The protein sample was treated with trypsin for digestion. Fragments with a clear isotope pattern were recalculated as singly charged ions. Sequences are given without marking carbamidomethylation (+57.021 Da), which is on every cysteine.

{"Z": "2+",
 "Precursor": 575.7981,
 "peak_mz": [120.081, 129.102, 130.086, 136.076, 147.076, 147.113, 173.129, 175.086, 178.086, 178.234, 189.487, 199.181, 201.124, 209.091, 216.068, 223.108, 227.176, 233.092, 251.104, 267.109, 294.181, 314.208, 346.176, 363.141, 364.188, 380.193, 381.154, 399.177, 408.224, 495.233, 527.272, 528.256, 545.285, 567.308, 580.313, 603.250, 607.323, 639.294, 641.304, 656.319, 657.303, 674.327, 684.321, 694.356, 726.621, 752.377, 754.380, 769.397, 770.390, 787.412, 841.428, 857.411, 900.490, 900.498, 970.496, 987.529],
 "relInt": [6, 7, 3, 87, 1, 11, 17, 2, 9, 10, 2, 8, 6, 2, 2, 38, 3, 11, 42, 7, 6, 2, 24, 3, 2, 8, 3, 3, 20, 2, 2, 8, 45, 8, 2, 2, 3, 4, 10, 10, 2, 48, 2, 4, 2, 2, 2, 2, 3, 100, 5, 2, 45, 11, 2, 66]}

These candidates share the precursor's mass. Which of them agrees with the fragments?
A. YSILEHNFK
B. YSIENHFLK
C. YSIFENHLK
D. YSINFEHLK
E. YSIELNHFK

A = YSILEHNFK. Compare the matched b and y ions: 11 for A, 6 for B, 6 for C, 6 for D and 9 for E.

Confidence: 99%
Identified fragments:
787.412,y6
136.076,imm Y
987.529,y8
674.327,y5
900.490,y7
545.285,y4
251.104,b2
223.108,a2
346.176,b3-H2O
408.224,y3
173.129,internal SI-CO
233.092,b2-H2O
147.113,y1
656.319,y5-H2O
380.193,internal LEH
528.256,y4-NH3
199.181,internal IL-CO
267.109,internal EH
129.102,y1-H2O
201.124,internal SI
294.181,y2
120.081,imm F
399.177,internal HNF
381.154,internal EHN
770.390,y6-NH3
227.176,internal IL
363.141,internal EHN-H2O
130.086,y1-NH3
769.397,y6-H2O
970.496,y8-NH3
364.188,b3
314.208,internal SIL
657.303,y5-NH3
857.411,b7
527.272,y4-H2O